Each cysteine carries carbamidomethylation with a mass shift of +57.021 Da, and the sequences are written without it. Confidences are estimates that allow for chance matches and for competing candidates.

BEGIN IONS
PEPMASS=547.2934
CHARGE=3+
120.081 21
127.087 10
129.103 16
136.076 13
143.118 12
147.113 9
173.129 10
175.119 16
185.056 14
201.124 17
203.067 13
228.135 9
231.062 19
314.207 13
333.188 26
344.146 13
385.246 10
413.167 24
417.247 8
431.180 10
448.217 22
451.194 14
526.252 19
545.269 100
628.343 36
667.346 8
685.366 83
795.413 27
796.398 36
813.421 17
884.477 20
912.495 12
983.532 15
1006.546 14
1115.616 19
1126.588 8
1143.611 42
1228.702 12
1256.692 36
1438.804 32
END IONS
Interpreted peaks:
ion	m/z
y1+ +K	147.11
y4+ +AQA	417.25
y6+ +PN	628.34
y7+ +G	685.37
y8+ +Q	813.42
y9+ +V	912.50
y10+ +A	983.53
b2+ +DD	231.06
b3+ +L	344.15
b4+ +S	431.18
y1-H2O+	129.10
y2-NH3+	201.12
y8-NH3+	796.40
b4-H2O+	413.17
b5-H2O+	526.25
a2+	203.07
internal LSL	314.21
internal SLIA	385.25
Best candidate: DDLSLIAVQGPNAQAK
Est. probability: 99%
PTMs: none; Molecular formula: C70H118N20O25; Theoretical neutral mass: 1638.8577 Da; Precursor error: +0.4 ppm; Explained intensity: 43%; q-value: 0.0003

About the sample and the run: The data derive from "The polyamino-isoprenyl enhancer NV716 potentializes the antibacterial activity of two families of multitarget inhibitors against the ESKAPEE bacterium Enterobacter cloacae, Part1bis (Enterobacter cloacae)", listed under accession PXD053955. Origin (species): Enterobacter cloacae. Conditions of this sample: strain: ATCC 23355; material: cell lysate; extract: streptavidin enrichment of click-labelled proteins. Protein digestion was performed with trypsin. What were the spectra measured on? Q Exactive Plus. These are deconvoluted peaks, so an ion of higher charge, the precursor included, can appear at its 1+ m/z.